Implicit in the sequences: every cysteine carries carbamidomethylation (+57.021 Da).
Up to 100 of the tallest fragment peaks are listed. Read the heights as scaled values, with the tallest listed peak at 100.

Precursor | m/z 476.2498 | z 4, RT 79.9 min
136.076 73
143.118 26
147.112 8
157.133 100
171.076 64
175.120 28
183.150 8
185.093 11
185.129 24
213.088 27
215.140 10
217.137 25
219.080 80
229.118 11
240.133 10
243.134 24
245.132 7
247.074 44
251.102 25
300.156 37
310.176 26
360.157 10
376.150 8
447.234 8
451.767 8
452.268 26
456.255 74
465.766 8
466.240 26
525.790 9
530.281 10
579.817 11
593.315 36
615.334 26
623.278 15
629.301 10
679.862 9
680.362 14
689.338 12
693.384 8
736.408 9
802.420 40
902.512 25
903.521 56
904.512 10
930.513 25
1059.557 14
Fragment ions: 147.112 y1 +K | 310.176 y2 +Y | 447.234 y3 +H | 689.338 y5 +NQ | 802.420 y6 +L | 930.513 y7 +K | 465.766 y7++ | 1059.557 y8 +E | 530.281 y8++ | 579.817 y9++ +V | 615.334 y10++ +A | 679.862 y11++ +E | 736.408 y12++ +L | 185.129 b2 +AL | 300.156 b3 +D | 157.133 a2 | 360.157 int LDM | 136.076 imm Y | 680.362 y11++ M+1
Shortlist:
1) ALDMLEAVEKLNQHYK (0.99)
Modified residues: none
Formula: C84H136N22O26S
Monoisotopic mass: 1900.9717 Da
Precursor error: -0.8 ppm
Matched intensity: 39%
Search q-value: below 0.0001
Protein match: ATP-dependent helicase/nuclease subunit A (addA, Q8DT76)
Stretches of unproven order: A1-L2, N12-Q13

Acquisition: Sampled organism(s): Streptococcus mutans serotype C. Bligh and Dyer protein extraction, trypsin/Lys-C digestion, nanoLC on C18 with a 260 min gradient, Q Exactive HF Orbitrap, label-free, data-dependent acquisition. Sample details: material: cytoplasmic membrane; medium: Terleckyj defined medium; genotype: sfp deletion. Digested with trypsin. Instrument for these spectra: Q Exactive HF.